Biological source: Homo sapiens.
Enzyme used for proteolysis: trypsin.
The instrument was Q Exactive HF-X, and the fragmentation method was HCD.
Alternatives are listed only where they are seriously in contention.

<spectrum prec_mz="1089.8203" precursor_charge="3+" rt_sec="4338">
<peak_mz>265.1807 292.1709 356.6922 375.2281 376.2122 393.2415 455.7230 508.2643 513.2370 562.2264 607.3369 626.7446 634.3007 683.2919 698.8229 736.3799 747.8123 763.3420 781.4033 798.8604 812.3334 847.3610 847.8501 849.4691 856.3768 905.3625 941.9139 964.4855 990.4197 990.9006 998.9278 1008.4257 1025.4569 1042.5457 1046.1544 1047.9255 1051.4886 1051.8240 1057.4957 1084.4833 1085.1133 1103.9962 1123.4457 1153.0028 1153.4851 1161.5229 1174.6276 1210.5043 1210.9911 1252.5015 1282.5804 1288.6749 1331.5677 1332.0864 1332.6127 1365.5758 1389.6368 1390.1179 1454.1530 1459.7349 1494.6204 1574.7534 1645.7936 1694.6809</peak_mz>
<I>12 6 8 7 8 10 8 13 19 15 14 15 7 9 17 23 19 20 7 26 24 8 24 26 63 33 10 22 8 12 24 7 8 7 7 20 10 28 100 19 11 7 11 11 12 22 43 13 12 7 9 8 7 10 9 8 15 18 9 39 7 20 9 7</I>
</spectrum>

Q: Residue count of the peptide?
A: 27 amino acid residues.

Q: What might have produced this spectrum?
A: R[+6.0201]ER[+6.0201]EES[+79.9663]EDELEEANGNNPIDIEVDQNK[+4.0251] (90%)

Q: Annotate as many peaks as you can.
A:
265.1807: y2
292.1709: b2
356.6922: b5++
375.2281: y3-H2O
376.2122: y3-NH3
393.2415: y3
455.7230: b7-H3PO4++
508.2643: y4
513.2370: b8-H3PO4++
562.2264: b8++
607.3369: y5
626.7446: b9++
634.3007: b10-H3PO4++
683.2919: b10++
698.8229: b11-H3PO4++
736.3799: y6
747.8123: b11++
763.3420: b12-H3PO4++
781.4033: b6-H3PO4
798.8604: b13-H3PO4++
812.3334: b12++
847.8501: b13++
849.4691: y7
964.4855: y8
990.4197: b16++
1008.4257: b7
1025.4569: b8-H3PO4
1123.4457: b8
1174.6276: y10
1252.5015: b9
1288.6749: y11
1365.5758: b10
1459.7349: y13
1494.6204: b11
1694.6809: b13

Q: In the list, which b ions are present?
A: b2, b5, b7, b8, b9, b10, b11, b12, b13 and b16.

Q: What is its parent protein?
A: REST corepressor 1 (RCOR1, Q9UKL0), residues 255 to 281.

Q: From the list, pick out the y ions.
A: y2, y3, y4, y5, y6, y7, y8, y10, y11 and y13.